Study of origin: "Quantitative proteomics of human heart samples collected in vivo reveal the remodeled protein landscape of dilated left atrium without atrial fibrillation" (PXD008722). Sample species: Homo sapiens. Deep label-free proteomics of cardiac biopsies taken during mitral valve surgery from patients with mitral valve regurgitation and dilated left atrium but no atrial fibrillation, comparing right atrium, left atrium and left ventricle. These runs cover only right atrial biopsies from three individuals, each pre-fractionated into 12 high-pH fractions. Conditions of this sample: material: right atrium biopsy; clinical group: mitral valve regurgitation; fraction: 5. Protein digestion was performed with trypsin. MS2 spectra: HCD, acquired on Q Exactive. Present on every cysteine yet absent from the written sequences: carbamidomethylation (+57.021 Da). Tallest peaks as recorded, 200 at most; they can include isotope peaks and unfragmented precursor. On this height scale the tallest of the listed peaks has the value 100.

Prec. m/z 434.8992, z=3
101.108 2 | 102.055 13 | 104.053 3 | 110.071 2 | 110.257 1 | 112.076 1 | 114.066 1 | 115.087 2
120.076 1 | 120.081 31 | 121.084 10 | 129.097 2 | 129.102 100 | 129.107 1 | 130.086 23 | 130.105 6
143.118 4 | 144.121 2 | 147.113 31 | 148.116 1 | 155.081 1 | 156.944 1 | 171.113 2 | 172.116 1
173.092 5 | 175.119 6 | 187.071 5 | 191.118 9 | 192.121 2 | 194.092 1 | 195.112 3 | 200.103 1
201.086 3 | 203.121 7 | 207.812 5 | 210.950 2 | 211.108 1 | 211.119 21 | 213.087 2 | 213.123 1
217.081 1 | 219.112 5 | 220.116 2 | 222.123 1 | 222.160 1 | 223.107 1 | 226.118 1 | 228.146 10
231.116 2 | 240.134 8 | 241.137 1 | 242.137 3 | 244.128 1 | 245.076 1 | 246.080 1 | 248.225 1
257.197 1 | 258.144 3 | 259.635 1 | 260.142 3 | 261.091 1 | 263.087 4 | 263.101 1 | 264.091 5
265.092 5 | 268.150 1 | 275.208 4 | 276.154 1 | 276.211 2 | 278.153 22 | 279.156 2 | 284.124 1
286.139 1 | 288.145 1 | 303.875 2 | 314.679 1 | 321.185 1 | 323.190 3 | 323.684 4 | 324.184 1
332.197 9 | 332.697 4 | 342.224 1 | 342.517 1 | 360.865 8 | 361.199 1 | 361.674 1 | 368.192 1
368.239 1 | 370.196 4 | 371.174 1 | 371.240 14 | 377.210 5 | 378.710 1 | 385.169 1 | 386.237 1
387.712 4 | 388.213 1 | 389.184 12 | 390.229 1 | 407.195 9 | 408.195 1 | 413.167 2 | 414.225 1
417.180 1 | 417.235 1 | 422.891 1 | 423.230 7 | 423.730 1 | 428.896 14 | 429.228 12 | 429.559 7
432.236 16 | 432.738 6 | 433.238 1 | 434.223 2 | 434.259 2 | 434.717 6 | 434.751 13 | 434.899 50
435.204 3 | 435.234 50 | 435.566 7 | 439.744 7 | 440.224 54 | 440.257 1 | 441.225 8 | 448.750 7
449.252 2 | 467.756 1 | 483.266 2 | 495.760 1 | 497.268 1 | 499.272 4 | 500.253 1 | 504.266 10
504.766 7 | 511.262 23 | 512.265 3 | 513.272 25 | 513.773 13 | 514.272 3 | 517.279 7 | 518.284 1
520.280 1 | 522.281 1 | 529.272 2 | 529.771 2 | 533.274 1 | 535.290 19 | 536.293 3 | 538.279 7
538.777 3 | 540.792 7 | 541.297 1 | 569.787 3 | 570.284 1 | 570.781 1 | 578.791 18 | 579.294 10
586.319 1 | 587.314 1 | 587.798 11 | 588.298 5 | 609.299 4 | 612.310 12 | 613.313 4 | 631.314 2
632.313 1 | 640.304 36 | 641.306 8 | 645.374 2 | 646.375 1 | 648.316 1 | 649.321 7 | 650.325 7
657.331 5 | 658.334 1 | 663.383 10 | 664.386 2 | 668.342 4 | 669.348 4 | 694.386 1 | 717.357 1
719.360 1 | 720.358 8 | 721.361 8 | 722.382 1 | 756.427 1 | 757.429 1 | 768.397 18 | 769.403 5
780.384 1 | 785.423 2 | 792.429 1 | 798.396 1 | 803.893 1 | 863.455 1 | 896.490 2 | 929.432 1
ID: ARPDAEKKEMK
Confidence: very strong, 99%
Other contenders: none in contention
Formula: C54H95N17O18S
Mass error: -0.3 ppm
Intensity explained: 72%
Cleavages seen: 8 of 10
Protein: Actin-related protein 2/3 complex subunit 2 (ARPC2, O15144)
Residues: 280-290
Taxon: Homo sapiens
Observed mass: 1301.676 Da
Order not fixed by the main ion series: A1-R2, P3-D4
Peak identities: 101.108 imm(K), 102.055 imm(E), 104.053 imm(M), 129.102 y1-H2O, 130.086 y1-NH3, 130.105 y1-H2O M+1, 147.113 y1, 148.116 y1 M+1, 173.092 int. AE-CO, 187.071 int. DA, 201.086 int. AE, 211.119 b2-NH3, 213.087 int. PD, 228.146 b2, 240.134 int. EK-H2O, 241.137 int. EK-H2O M+1, 257.197 int. KK, 258.144 int. EK, 259.635 y4-NH3 2+, 260.142 y2-H2O, 261.091 int. EM, 268.150 y4 2+, 278.153 y2, 279.156 y2 M+1, 284.124 int. PDA, 323.190 y5-H2O 2+, 323.684 y5-NH3 2+, 324.184 y5-NH3 2+ M+1, 332.197 y5 2+, 332.697 y5 2+ M+1, 386.237 int. EKK, 387.712 y6-H2O 2+, 388.213 y6-H2O 2+ M+1, 389.184 y3-H2O, 407.195 y3, 408.195 y3 M+1, 413.167 int. PDAE, 423.230 y7-H2O 2+, 423.730 y7-H2O 2+ M+1, 428.896 parent-H2O 3+, 429.228 parent-H2O 3+ M+1, 429.559 parent-H2O 3+ M+2, 432.236 y7 2+, 432.738 y7 2+ M+1, 433.238 y7 2+ M+2, 434.899 parent 3+, 435.234 parent 3+ M+1, 435.566 parent 3+ M+2, 439.744 b8-H2O 2+, 440.224 b4, 441.225 b4 M+1, 448.750 b8 2+, 449.252 b8 2+ M+1, 483.266 a5, 504.266 b9-H2O 2+, 504.766 b9-H2O 2+ M+1, 511.262 b5, 512.265 b5 M+1, 513.272 b9 2+, 513.773 b9 2+ M+1, 514.272 b9 2+ M+2, 517.279 y4-H2O, 518.284 y4-H2O M+1, 529.272 y9-H2O 2+, 529.771 y9-H2O 2+ M+1, 535.290 y4, 536.293 y4 M+1, 538.279 y9 2+, 538.777 y9 2+ M+1, 569.787 b10-H2O 2+, 570.284 b10-H2O 2+ M+1, 570.781 b10-H2O 2+ M+2, 578.791 b10 2+, 579.294 b10 2+ M+1, 612.310 a6, 613.313 a6 M+1, 640.304 b6, 641.306 b6 M+1, 645.374 y5-H2O, 646.375 y5-H2O M+1, 663.383 y5, 664.386 y5 M+1, 768.397 b7, 769.403 b7 M+1, 792.429 y6, 896.490 b8